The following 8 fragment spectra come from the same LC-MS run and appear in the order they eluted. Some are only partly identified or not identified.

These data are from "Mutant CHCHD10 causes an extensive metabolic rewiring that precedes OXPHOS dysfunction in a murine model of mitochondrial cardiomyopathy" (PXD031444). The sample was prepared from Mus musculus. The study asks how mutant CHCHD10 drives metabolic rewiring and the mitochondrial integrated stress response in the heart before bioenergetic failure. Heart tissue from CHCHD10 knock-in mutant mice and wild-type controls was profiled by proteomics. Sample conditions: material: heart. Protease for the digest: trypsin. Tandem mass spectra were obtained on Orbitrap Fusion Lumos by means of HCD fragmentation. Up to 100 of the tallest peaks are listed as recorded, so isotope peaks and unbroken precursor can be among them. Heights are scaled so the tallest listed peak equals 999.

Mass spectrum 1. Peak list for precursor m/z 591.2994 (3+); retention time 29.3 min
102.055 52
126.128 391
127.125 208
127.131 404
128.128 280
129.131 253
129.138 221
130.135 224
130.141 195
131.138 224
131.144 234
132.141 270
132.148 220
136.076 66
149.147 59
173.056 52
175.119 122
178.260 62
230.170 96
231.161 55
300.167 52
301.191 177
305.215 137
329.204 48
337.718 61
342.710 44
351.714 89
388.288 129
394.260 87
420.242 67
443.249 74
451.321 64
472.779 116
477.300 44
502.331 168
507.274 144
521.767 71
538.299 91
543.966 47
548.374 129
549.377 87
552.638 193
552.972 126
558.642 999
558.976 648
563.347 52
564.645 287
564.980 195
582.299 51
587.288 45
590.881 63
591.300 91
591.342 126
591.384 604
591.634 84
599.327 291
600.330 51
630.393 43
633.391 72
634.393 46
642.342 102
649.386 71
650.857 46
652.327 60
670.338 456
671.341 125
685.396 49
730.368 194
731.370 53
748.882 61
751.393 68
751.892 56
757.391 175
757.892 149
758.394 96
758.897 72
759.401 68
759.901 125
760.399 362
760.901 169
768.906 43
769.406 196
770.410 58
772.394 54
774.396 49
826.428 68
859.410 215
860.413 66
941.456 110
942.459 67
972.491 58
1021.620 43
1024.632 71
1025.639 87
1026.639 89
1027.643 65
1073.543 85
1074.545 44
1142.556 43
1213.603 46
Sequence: (+304.21)-RAS(+79.97)TIEMPQQAR
Confidence in the match: confident, 98%
PTMs: a TMTpro tag on the N-terminus and phosphorylation on S3; Precursor error: -0.5 ppm; Order not fixed by the main ion series: A2-S3, P8-A11
Annotation: y1 at 175.119, y5 at 599.327, y5^2+ at 300.167, y6 at 730.368, y7 at 859.410, y8 at 972.491, y9 at 1073.543, b1^2+ at 231.161, b6^2+ at 521.767, b7^2+ at 587.288, y5-NH3 at 582.299, y10-H3PO4 at 1142.556, y11-H3PO4 at 1213.603, b3-H3PO4^2+ at 301.191, b4-H3PO4^2+ at 351.714, b6-H3PO4^2+ at 472.779, b7-H3PO4^2+ at 538.299, b9-H3PO4^2+ at 650.857, prec-H3PO4^3+ at 558.642, prec^3+ at 591.300, immonium E at 102.055, intact tag at 305.215, reporter ion at 126.128, reporter ion at 127.125, reporter ion at 127.131, reporter ion at 128.128, reporter ion at 129.131, reporter ion at 129.138, reporter ion at 130.135, reporter ion at 130.141, reporter ion at 131.138, reporter ion at 131.144, reporter ion at 132.141, reporter ion at 132.148, prec-H3PO4^3+ 13C at 558.976, prec^3+ 13C at 591.634, y5 13C at 600.330, y6 13C at 731.370, y7 13C at 860.413, y9 13C at 1074.545

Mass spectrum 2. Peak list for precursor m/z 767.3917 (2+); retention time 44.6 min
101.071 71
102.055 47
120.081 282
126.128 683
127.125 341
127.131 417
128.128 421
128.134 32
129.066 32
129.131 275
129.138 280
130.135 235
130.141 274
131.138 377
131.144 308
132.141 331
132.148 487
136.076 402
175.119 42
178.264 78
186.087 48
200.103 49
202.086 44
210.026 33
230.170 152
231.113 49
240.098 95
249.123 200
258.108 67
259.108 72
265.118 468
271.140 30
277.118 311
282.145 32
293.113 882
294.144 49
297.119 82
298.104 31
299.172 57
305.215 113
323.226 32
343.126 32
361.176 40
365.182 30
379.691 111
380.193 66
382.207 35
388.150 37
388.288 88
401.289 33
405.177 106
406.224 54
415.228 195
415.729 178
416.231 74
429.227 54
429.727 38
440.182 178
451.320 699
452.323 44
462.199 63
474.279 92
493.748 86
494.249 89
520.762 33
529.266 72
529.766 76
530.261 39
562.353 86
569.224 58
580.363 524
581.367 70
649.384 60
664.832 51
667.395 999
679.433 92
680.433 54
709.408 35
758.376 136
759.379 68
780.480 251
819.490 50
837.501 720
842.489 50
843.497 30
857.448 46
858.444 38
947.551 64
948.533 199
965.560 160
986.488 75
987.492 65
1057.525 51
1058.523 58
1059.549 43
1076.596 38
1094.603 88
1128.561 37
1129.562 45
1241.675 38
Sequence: YEFEQGLSEK(+304.21)
Confidence in the match: confident, 99%
PTMs: a TMTpro tag on K10; Precursor error: +0.3 ppm; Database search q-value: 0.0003; Order not fixed by the main ion series: Y1-E2
Annotation: y1 at 451.320, y2 at 580.363, y3 at 667.395, y4 at 780.480, y5 at 837.501, y6 at 965.560, y7 at 1094.603, y8 at 1241.675, b2 at 293.113, b3 at 440.182, b4 at 569.224, y2-H2O at 562.353, y3-H2O at 649.384, y5-H2O at 819.490, y6-H2O at 947.551, y6-NH3 at 948.533, y6-H2O^2+ at 474.279, y7-H2O at 1076.596, a2 at 265.118, internal-QG at 186.087, internal-EQ-H2O at 240.098, internal-EF-CO at 249.123, internal-EQ at 258.108, internal-EF-H2O at 259.108, internal-EF at 277.118, internal-QGL at 299.172, internal-FEQ at 405.177, internal-FEQG at 462.199, immonium Q at 101.071, immonium E at 102.055, immonium F at 120.081, immonium Y at 136.076, intact tag at 305.215, reporter ion at 126.128, reporter ion at 127.125, reporter ion at 127.131, reporter ion at 128.128, reporter ion at 128.134, reporter ion at 129.131, reporter ion at 129.138, reporter ion at 130.135, reporter ion at 130.141, reporter ion at 131.138, reporter ion at 131.144, reporter ion at 132.141, reporter ion at 132.148, y1 13C at 452.323, y2 13C at 581.367

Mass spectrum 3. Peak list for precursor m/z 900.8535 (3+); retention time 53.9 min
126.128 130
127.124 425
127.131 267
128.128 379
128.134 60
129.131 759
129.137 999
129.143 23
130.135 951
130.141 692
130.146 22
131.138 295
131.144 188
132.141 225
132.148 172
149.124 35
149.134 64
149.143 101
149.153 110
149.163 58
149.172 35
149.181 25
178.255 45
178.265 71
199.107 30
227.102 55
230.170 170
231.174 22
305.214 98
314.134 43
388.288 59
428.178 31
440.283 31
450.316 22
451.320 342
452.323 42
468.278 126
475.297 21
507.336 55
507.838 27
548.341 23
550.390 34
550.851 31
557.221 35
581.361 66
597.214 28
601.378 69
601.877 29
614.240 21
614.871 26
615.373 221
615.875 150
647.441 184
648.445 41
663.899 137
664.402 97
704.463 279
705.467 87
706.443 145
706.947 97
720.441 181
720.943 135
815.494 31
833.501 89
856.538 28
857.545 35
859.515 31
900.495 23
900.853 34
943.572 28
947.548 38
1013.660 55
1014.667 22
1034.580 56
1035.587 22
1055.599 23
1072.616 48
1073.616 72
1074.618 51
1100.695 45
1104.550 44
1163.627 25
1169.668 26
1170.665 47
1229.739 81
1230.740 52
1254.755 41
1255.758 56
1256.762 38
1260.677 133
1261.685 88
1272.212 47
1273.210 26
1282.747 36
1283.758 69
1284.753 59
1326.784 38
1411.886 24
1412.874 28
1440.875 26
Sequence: (+304.21)-YLK(+304.21)SEPIPESNEGPVK(+304.21) via the M+1 peak
Confidence in the match: confident, 99%
PTMs: a TMTpro tag on the N-terminus, a TMTpro tag on K3 and a TMTpro tag on K16; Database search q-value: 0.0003; Order not fixed by the main ion series: none
Annotation: y1 at 451.320, y2 at 550.390, y3 at 647.441, y4 at 704.463, y5 at 833.501, y6 at 947.548, y7 at 1034.580, y8 at 1163.627, y9 at 1260.677, b1 at 468.278, b2 at 581.361, b3 at 1013.660, b3^2+ at 507.336, b4 at 1100.695, b4^2+ at 550.851, b5 at 1229.739, b5^2+ at 615.373, b6 at 1326.784, b6^2+ at 663.899, b7^2+ at 720.441, y5-H2O at 815.494, a1 at 440.283, internal-EP-CO at 199.107, internal-EP at 227.102, internal-SEP at 314.134, internal-PESN at 428.178, internal-PESNE at 557.221, internal-PESNEG at 614.240, intact tag at 305.214, reporter ion at 126.128, reporter ion at 127.124, reporter ion at 127.131, reporter ion at 128.128, reporter ion at 128.134, reporter ion at 129.131, reporter ion at 129.137, reporter ion at 129.143, reporter ion at 130.135, reporter ion at 130.141, reporter ion at 130.146, reporter ion at 131.138, reporter ion at 131.144, reporter ion at 132.141, reporter ion at 132.148, y1 13C at 452.323, b3^2+ 13C at 507.838, b5^2+ 13C at 615.875, y3 13C at 648.445, b6^2+ 13C at 664.402, y4 13C at 705.467, b7^2+ 13C at 720.943, b3 13C at 1014.667, y7 13C at 1035.587, b5 13C at 1230.740, y9 13C at 1261.685

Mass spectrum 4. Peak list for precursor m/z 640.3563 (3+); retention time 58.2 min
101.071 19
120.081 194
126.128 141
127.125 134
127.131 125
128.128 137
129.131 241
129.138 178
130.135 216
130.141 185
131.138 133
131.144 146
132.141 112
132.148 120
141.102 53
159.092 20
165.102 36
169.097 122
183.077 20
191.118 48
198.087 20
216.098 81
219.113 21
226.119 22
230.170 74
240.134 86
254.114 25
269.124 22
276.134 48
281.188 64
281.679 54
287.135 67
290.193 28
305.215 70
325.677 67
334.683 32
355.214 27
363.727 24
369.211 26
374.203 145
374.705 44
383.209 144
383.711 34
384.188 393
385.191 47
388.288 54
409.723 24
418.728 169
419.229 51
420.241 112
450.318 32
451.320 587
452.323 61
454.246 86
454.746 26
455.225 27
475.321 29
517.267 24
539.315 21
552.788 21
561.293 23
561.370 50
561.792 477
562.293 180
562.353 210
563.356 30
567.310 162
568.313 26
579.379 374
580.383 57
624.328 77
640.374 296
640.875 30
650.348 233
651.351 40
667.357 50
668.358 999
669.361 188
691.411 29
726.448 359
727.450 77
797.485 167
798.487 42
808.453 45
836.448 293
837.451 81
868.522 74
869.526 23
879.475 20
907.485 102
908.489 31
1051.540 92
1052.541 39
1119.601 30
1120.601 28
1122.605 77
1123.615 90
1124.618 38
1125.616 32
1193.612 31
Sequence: unidentified

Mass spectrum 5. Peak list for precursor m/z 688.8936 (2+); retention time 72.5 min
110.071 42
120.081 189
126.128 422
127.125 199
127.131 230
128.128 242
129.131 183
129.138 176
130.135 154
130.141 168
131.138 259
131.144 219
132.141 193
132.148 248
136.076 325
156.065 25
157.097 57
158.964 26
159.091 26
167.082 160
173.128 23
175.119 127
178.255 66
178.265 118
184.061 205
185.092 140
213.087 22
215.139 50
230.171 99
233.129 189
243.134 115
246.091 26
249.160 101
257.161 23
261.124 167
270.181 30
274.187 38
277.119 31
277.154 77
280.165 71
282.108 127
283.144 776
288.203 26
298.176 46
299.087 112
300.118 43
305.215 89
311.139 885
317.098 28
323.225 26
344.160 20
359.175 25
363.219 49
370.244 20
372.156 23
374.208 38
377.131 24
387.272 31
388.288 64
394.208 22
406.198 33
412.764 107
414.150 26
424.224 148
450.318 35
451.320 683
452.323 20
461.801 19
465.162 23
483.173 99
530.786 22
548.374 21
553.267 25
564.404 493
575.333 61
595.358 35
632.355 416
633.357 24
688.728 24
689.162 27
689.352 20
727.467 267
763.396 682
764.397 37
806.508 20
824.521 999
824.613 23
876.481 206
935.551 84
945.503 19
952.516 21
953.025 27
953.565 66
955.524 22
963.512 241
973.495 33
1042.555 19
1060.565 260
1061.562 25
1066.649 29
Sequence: FYLEPYLK(+304.21)
Confidence in the match: confident, 99%
PTMs: a TMTpro tag on K8; Precursor error: +1.0 ppm; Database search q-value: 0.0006; Order not fixed by the main ion series: F1-Y2
Annotation: y1 at 451.320, y2 at 564.404, y3 at 727.467, y4 at 824.521, y4^2+ at 412.764, y5 at 953.565, y6 at 1066.649, b2 at 311.139, b3 at 424.224, b4 at 553.267, y4-H2O at 806.508, y5-H2O at 935.551, a2 at 283.144, internal-LE-CO at 215.139, internal-PY-CO at 233.129, internal-LE at 243.134, internal-YL-CO at 249.160, internal-PY at 261.124, internal-YL at 277.154, internal-PYL at 374.208, internal-YLE at 406.198, immonium F at 120.081, immonium Y at 136.076, intact tag at 305.215, reporter ion at 126.128, reporter ion at 127.125, reporter ion at 127.131, reporter ion at 128.128, reporter ion at 129.131, reporter ion at 129.138, reporter ion at 130.135, reporter ion at 130.141, reporter ion at 131.138, reporter ion at 131.144, reporter ion at 132.141, reporter ion at 132.148, y1 13C at 452.323

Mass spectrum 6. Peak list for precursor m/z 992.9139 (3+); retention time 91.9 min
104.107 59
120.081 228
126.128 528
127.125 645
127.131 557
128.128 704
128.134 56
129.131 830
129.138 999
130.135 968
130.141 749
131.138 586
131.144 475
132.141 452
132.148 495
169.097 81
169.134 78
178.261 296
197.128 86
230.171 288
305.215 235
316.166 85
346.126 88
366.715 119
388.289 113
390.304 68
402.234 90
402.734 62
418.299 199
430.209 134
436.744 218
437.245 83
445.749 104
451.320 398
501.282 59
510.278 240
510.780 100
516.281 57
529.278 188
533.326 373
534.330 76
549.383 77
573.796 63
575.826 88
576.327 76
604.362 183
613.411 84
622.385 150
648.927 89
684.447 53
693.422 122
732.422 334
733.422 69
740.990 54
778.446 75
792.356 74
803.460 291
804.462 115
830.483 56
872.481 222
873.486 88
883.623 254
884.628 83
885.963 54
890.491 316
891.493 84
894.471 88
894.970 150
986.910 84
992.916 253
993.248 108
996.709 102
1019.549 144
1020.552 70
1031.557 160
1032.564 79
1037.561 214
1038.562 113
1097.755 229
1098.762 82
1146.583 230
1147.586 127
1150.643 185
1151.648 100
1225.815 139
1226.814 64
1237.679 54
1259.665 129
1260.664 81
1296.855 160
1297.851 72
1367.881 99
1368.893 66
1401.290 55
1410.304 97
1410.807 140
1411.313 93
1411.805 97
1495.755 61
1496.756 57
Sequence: (+304.21)-LDAQASFLSEELAAQTIK(+304.21)K(+304.21) via the M+1 peak
Confidence in the match: confident, 99%
PTMs: a TMTpro tag on the N-terminus, a TMTpro tag on K18 and a TMTpro tag on K19; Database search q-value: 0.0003; Order not fixed by the main ion series: none
Annotation: y1 at 451.320, y2 at 883.623, y3 at 996.709, y4 at 1097.755, y4^2+ at 549.383, y5 at 1225.815, y5^2+ at 613.411, y6 at 1296.855, y6^2+ at 648.927, y7 at 1367.881, y7^2+ at 684.447, y8^2+ at 740.990, b1 at 418.299, b2 at 533.326, b3 at 604.362, b4 at 732.422, b5 at 803.460, b6 at 890.491, b7 at 1037.561, b8 at 1150.643, b9 at 1237.679, b11 at 1495.755, b6-H2O at 872.481, b7-H2O at 1019.549, a1 at 390.304, prec-NH3^3+ at 986.910, internal-SEE at 346.126, immonium F at 120.081, intact tag at 305.215, reporter ion at 126.128, reporter ion at 127.125, reporter ion at 127.131, reporter ion at 128.128, reporter ion at 128.134, reporter ion at 129.131, reporter ion at 129.138, reporter ion at 130.135, reporter ion at 130.141, reporter ion at 131.138, reporter ion at 131.144, reporter ion at 132.141, reporter ion at 132.148, b2 13C at 534.330, b4 13C at 733.422, b5 13C at 804.462, b6-H2O 13C at 873.486, y2 13C at 884.628, b6 13C at 891.493, b7-H2O 13C at 1020.552, b7 13C at 1038.562, y4 13C at 1098.762, b8 13C at 1151.648, y5 13C at 1226.814, y6 13C at 1297.851, y7 13C at 1368.893, b11 13C at 1496.756

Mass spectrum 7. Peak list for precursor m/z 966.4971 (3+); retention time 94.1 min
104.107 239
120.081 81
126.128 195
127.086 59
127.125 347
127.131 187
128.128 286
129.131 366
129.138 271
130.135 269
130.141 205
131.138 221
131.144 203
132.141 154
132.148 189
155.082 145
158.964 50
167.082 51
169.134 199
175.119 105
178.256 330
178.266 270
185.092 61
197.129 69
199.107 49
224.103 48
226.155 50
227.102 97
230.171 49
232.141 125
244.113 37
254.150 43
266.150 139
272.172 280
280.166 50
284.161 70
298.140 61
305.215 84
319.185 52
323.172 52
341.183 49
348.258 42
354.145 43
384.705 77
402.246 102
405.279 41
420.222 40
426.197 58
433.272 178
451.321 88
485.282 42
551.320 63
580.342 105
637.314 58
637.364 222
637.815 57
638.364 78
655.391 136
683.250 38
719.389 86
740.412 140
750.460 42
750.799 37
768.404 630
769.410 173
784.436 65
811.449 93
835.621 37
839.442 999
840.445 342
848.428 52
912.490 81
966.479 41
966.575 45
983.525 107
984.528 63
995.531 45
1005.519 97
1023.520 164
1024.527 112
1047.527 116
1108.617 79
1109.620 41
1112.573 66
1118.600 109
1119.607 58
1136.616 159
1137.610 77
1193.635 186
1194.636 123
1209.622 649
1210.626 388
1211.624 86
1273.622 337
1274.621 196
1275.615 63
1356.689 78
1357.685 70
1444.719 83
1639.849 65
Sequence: (+304.21)-QFGMAPSIGPVSFPEAQEGLM(+15.99)GIGR via the M+1 peak
Confidence in the match: confident, 99%
PTMs: a TMTpro tag on the N-terminus and oxidation on M21; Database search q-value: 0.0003; Order not fixed by the main ion series: P6-S7, P10-F13, P14-E15, A16-Q17, G19-M21, G22-I23
Annotation: y1 at 175.119, y2 at 232.141, y4 at 402.246, y7 at 719.389, y8 at 848.428, y10 at 1047.527, y12 at 1273.622, y12^2+ at 637.314, b1 at 433.272, b2 at 580.342, b3 at 637.364, b4 at 768.404, b5 at 839.442, b7 at 1023.520, b8 at 1136.616, b9 at 1193.635, y5-CH4SO at 485.282, y6-NH3^2+ at 323.172, y7-CH4SO at 655.391, y8-CH4SO at 784.436, y9-CH4SO at 912.490, y10-CH4SO at 983.525, y11-CH4SO at 1112.573, y12-CH4SO at 1209.622, y13-CH4SO at 1356.689, y16-CH4SO at 1639.849, b7-H2O at 1005.519, b8-H2O at 1118.600, a1 at 405.279, a4 at 740.412, a5 at 811.449, a7 at 995.531, a8 at 1108.617, internal-GP-CO at 127.086, internal-GP at 155.082, internal-PS-H2O at 167.082, internal-PV-CO at 169.134, internal-PS at 185.092, internal-PV at 197.129, internal-PE-CO at 199.107, internal-PE at 227.102, internal-GPV at 254.150, internal-PVS-H2O at 266.150, internal-PVS at 284.161, internal-PEA at 298.140, internal-GPVS at 341.183, internal-PEAQ at 426.197, internal-PSIGPV at 551.320, immonium F at 120.081, intact tag at 305.215, reporter ion at 126.128, reporter ion at 127.125, reporter ion at 127.131, reporter ion at 128.128, reporter ion at 129.131, reporter ion at 129.138, reporter ion at 130.135, reporter ion at 130.141, reporter ion at 131.138, reporter ion at 131.144, reporter ion at 132.141, reporter ion at 132.148, y12^2+ 13C at 637.815, b3 13C at 638.364, b4 13C at 769.410, b5 13C at 840.445, y10-CH4SO 13C at 984.528, b7 13C at 1024.527, a8 13C at 1109.620, b8-H2O 13C at 1119.607, b8 13C at 1137.610, b9 13C at 1194.636, y12-CH4SO 13C at 1210.626, y12-CH4SO 13C2 at 1211.624, y12 13C at 1274.621, y12 13C2 at 1275.615, y13-CH4SO 13C at 1357.685

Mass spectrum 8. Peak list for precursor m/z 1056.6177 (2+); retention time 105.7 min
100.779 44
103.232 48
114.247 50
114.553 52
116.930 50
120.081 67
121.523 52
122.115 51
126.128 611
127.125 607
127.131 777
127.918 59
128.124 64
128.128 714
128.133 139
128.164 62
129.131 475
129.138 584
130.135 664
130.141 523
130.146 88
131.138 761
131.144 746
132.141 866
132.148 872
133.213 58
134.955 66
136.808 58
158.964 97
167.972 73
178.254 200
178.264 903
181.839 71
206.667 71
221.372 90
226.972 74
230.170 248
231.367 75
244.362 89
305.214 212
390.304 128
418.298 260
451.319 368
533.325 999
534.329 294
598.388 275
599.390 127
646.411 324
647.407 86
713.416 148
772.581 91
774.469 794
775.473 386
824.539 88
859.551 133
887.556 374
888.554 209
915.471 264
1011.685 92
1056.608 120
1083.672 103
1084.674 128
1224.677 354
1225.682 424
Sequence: (+304.21)-LDIQLPVISDDFK(+304.21) via the M+1 peak
Confidence in the match: confident, 99%
PTMs: a TMTpro tag on the N-terminus and a TMTpro tag on K13; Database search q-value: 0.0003; Order not fixed by the main ion series: P6-V7, S9-D10
Annotation: y1 at 451.319, y2 at 598.388, y3 at 713.416, y5 at 915.471, y8 at 1224.677, b1 at 418.298, b2 at 533.325, b3 at 646.411, b4 at 774.469, b5 at 887.556, b7 at 1083.672, a1 at 390.304, immonium F at 120.081, intact tag at 305.214, reporter ion at 126.128, reporter ion at 127.125, reporter ion at 127.131, reporter ion at 128.124, reporter ion at 128.128, reporter ion at 128.133, reporter ion at 129.131, reporter ion at 129.138, reporter ion at 130.135, reporter ion at 130.141, reporter ion at 130.146, reporter ion at 131.138, reporter ion at 131.144, reporter ion at 132.141, reporter ion at 132.148, b2 13C at 534.329, y2 13C at 599.390, b4 13C at 775.473, b5 13C at 888.554, b7 13C at 1084.674, y8 13C at 1225.682